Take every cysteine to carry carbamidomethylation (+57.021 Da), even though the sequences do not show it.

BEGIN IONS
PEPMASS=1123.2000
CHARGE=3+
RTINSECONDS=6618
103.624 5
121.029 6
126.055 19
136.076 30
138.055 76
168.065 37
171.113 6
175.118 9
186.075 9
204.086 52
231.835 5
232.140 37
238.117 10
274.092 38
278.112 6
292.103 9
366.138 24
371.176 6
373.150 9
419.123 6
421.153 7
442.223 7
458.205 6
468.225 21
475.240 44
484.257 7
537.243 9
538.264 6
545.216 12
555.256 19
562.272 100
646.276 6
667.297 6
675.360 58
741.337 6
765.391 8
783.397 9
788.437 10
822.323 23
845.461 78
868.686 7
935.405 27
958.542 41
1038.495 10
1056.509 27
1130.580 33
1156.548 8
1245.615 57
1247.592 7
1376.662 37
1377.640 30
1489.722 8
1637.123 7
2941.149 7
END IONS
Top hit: MGPTVSPICLPGTSSDYNLMDGDLGLISGWGR with an M+1 precursor
Certainty: 90%
Modifications: only the fixed ones | Calculated mass: 3365.5730 Da | Share of listed intensity explained: 60% | Organism: Homo sapiens | Order taken from the database: M1-I8, C9-L10, P11-N18, G22-D23, G29-W30
Fragment ions: 136.08 (imm(Y)); 171.11 (int(LG)); 175.12 (y1); 232.14 (y2); 278.11 (int(YN)); 371.18 (int(PIC)); 419.12 (int(MDGD)); 458.21 (int(SPIC)); 468.23 (b5-H2O); 475.24 (y4); 484.26 (int(PICL)); 545.22 (int(PGTSSD)); 555.26 (b6-H2O); 562.27 (y5); 675.36 (y6); 765.39 (b8-H2O); 783.40 (b8); 788.44 (y7); 845.46 (y8); 958.54 (y9); 1038.50 (b10-H2O); 1056.51 (b10); 1130.58 (y11); 1245.62 (y12); 1376.66 (y13); 1489.72 (y14)

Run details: The sample originates from Homo sapiens. Sample details: material: cerebrospinal fluid; method: label-free nanoLC-MS/MS, Q Exactive DDA Top12. Fragmentation used: HCD.